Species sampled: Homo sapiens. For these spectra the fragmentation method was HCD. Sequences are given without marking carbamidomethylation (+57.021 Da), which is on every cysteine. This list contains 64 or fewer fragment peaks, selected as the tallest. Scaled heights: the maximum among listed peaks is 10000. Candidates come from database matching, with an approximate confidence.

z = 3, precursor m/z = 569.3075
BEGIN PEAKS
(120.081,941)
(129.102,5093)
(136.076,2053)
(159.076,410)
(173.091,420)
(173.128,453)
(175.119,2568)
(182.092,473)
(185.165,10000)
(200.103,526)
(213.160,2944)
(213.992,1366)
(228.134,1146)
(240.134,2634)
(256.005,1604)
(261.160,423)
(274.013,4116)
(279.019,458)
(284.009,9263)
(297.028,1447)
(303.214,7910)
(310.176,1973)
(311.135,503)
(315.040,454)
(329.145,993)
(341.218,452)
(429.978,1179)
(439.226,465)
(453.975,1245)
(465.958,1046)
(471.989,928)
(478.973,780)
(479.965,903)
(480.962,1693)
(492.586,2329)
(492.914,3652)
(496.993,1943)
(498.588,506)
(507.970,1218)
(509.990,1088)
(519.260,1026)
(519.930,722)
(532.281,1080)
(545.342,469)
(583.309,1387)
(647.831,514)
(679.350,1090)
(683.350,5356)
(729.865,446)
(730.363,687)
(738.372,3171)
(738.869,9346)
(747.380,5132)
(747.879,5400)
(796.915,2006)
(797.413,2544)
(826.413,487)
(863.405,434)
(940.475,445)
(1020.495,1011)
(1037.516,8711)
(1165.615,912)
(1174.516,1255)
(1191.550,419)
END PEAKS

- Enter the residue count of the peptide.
  Peptide length = 14 residues.

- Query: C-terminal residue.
  Residue: arginine (R).

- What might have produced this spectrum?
  IVQAEKPNFFNDKR 99%

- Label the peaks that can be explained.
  {"120.08": "immonium F", "175.12": "y(1)+", "185.17": "a(2)+", "200.10": "int(QA)", "213.16": "b(2)+", "228.13": "int(VQ)", "303.21": "y(2)+", "311.14": "int(QAE-H2O)", "329.15": "int(QAE)", "341.22": "b(3)+", "498.59": "y(12)+++", "519.26": "y(8)++", "532.28": "y(4)+", "583.31": "y(9)++", "647.83": "y(10)++", "679.35": "y(5)+", "683.35": "y(11)++", "738.37": "y(12)-H2O++", "738.87": "y(12)-NH3++", "747.38": "y(12)++", "747.88": "y(12)++ isotope", "796.92": "y(13)++", "797.41": "y(13)++ isotope", "826.41": "y(6)+", "1020.50": "y(8)-NH3+", "1037.52": "y(8)+", "1165.62": "y(9)+"}